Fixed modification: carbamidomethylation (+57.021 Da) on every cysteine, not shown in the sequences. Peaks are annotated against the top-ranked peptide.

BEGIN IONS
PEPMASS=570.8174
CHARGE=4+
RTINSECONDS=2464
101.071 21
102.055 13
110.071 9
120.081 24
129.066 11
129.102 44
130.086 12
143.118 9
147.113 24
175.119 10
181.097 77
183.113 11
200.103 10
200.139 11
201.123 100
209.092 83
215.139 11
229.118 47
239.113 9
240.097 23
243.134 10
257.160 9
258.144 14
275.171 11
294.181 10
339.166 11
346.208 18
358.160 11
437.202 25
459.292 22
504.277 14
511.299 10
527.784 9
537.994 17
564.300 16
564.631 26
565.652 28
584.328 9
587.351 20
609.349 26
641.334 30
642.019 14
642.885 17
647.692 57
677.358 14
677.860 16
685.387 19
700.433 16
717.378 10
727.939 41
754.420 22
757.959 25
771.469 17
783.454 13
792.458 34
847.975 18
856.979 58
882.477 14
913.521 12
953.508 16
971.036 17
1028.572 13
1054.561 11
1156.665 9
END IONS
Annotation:
- int(ID-CO), 201.123
- b2-H2O, 209.092
- y15^2, 856.979
- y17^3, 647.692
- int(ID), 229.118
- y1-H2O, 129.102
- y13^2, 727.939
- y14^2, 792.458
- y16^3, 609.349
- b4-H2O, 437.202
- y1, 147.113
- y4, 459.292
- Q immonium, 101.071
- y5, 587.351
- y18^3, 685.387
- y15-H2O^2, 847.975
- y3, 346.208
- y7, 771.469
- y11^2, 642.885
- y17^2, 971.036
- y6, 700.433
- y2-NH3, 258.144
- y9, 1028.572
- a1, 102.055
- y14-H2O^2, 783.454
- y16^2, 913.521
- y1-NH3, 130.086
- y2, 275.171
- int(DIE), 358.160
- int(IE-CO), 215.139
- int(QA), 200.103
- y5^2, 294.181
- int(IE), 243.134
- y2-H2O, 257.160
- y10, 1156.665
Leading candidate: EPIDIEEGIKKEQALQLAQK
Assignment confidence: confident
Next best: none close
Modified residues: none | Elemental formula: C100H170N26O34 | Monoisotopic mass: 2279.2373 Da | Explained intensity: 64% | Bond coverage: 16 of 19 | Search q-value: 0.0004 | Observed mass: 2279.240 Da
Probably mixed in: QQVADLTAQLHELSR (3+), giving y1 175.119, y4 504.277, y5 641.334, y6 754.420, y7 882.477, y8 953.508, y9 1054.561

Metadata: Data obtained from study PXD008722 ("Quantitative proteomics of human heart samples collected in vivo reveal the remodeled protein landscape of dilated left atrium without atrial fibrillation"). The biological source of the sample is Homo sapiens. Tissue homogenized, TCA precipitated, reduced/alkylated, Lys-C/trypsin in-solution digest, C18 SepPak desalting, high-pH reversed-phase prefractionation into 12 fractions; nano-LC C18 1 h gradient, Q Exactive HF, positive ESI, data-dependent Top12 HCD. Experimental condition: material: right atrium biopsy; clinical group: mitral valve regurgitation; fraction: 6. The peptides result from digestion with trypsin. Peptide fragmentation: HCD.